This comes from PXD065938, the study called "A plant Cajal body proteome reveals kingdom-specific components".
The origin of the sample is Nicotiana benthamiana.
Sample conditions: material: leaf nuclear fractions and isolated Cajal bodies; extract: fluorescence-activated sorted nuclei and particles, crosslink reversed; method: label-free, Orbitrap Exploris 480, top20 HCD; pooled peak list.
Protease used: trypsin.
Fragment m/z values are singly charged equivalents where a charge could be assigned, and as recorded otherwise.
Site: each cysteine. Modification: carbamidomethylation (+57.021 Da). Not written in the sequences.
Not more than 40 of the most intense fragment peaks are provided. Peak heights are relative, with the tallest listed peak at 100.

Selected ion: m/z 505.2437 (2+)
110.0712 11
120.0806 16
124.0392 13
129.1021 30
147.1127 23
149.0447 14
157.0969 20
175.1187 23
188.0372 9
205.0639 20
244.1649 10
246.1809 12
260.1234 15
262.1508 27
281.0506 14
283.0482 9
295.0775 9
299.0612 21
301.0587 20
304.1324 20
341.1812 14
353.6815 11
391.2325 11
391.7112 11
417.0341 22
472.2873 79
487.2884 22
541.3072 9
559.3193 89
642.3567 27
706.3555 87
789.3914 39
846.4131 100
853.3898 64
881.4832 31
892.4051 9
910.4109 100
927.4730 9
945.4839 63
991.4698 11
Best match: VGM[Oxidation]M[Oxidation]SPISR (confidence 99%)
Elemental formula: C40H72N12O14S2
Theoretical neutral mass: 1008.4732 Da
Mass error: -0.4 ppm
Share of listed intensity explained: 67%
Backbone bonds with an ion: 7 of 8
Observed mass: 1008.473 Da
Order taken from the database: P6-I7
Peak identities: 129.1021 = a2+, 157.0969 = b2+, 175.1187 = y1+, 205.0639 = internal GM[Oxidation], 262.1508 = y2+, 295.0775 = internal M[Oxidation]M[Oxidation], 304.1324 = b3+, 353.6815 = y6++, 472.2873 = y4+, 541.3072 = y5-H2O+, 559.3193 = y5+, 642.3567 = y6-CH4SO+, 706.3555 = y6+, 789.3914 = y7-CH4SO+, 846.4131 = y8-CH4SO+, 853.3898 = y7+, 892.4051 = y8-H2O+, 910.4109 = y8+